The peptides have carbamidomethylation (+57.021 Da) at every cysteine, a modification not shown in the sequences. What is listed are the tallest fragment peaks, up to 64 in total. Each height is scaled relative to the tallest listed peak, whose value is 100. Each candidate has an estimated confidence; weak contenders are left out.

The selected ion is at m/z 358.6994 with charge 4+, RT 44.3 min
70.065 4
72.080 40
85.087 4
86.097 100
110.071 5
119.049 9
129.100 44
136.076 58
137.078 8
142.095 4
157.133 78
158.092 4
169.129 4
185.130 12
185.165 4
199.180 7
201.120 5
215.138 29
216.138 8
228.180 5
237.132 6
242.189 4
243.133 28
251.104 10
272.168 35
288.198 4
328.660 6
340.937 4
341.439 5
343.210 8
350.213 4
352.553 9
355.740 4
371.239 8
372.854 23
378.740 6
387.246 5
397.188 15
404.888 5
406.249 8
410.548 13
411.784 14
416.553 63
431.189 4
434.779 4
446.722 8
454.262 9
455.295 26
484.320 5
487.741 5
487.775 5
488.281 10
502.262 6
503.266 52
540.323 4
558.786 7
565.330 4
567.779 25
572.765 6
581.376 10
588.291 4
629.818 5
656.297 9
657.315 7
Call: AILELVHSAEHGR
Probability: 99%
Error: +3.8 ppm; Explained intensity: 52%; Backbone bonds with an ion: 7 of 12; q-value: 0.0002; Source protein: 2-oxoadipate dioxygenase/decarboxylase (L484_021088, W9R1L8); Precursor neutral mass: 1430.768 Da; Residues whose order the peaks leave open: S8-R13
Fragment ions:
70.065 4 ?
72.080 40 imm V
85.087 4 ?
86.097 100 imm L/I
110.071 5 imm H
119.049 9 ?
129.100 44 ?
136.076 58 ?
137.078 8 ?
142.095 4 ?
157.133 78 a2
158.092 4 y1-NH3
169.129 4 ?
185.130 12 b2
185.165 4 ?
199.180 7 ?
201.120 5 ?
215.138 29 internal LE-CO
216.138 8 ?
228.180 5 ?
237.132 6 internal VH
242.189 4 ?
243.133 28 internal LE
251.104 10 ?
272.168 35 ?
288.198 4 ?
328.660 6 y6 2+
340.937 4 y12 4+
341.439 5 ?
343.210 8 ?
350.213 4 ?
352.553 9 ?
355.740 4 ?
371.239 8 ?
372.854 23 ?
378.740 6 ?
387.246 5 ?
397.188 15 y7 2+
404.888 5 ?
406.249 8 ?
410.548 13 ?
411.784 14 ?
416.553 63 y11 3+
431.189 4 ?
434.779 4 ?
446.722 8 y8 2+
454.262 9 ?
455.295 26 ?
484.320 5 ?
487.741 5 ?
487.775 5 ?
488.281 10 ?
502.262 6 ?
503.266 52 y9 2+
540.323 4 ?
558.786 7 y10-H2O 2+
565.330 4 ?
567.779 25 y10 2+
572.765 6 ?
581.376 10 ?
588.291 4 ?
629.818 5 ?
656.297 9 ?
657.315 7 ?

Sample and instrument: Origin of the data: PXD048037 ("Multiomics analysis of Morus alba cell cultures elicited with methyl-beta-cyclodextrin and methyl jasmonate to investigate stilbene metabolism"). Species sampled: Morus alba. Recorded for this sample: material: suspension culture cells; extract: total protein, phenol extraction, tryptic digest; time: 48 h. Proteins were digested with trypsin. Fragment spectra were generated by CID and measured on 6550 iFunnel Q-TOF LC/MS.